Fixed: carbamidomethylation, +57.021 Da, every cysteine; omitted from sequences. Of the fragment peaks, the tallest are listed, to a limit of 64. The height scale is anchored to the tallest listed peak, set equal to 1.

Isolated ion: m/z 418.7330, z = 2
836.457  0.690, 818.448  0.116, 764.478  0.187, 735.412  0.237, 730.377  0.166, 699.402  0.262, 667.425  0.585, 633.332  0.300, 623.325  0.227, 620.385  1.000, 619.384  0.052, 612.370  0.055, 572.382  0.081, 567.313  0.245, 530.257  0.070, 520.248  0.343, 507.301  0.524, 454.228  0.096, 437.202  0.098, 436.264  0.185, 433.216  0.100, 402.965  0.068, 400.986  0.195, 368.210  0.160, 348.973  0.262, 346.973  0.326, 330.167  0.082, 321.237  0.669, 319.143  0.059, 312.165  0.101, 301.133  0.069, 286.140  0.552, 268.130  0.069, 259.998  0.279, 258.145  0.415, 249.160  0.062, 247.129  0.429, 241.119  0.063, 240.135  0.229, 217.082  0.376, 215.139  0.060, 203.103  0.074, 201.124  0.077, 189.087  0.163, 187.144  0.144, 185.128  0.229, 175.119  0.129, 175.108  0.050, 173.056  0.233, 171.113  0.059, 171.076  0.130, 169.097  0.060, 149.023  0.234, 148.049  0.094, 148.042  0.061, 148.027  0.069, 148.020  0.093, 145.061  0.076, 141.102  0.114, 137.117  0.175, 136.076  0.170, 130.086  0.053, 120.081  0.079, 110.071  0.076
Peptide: TDLADK[Label:13C(6)15N(2)]R[Label:13C(6)15N(4)]
How sure: secure
Close rivals: nothing close
Theoretical neutral mass: 835.4518 Da
Bonds covered: 6 of 6
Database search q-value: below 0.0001
Neutral mass: 835.451 Da
Fragment annotation: 620.385 -> y5 | 836.457 -> parent | 321.237 -> y2 | 507.301 -> y4 | 217.082 -> b2 | 735.412 -> y6 | 185.128 -> y1 | 436.264 -> y3 | 189.087 -> a2 | 368.210 -> y6++ | 330.167 -> b3

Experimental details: The sample is from Homo sapiens. Sample details: strain: Jurkat T cells with heavy-labelled Raji B cells; material: PD-1-OST affinity-purified complexes from cell lysate; extract: Strep-Tactin affinity purification. The proteins underwent trypsin digestion. The experiment used Orbitrap Fusion Lumos as its mass spectrometer. Note that fragments of known charge are reported as if singly charged.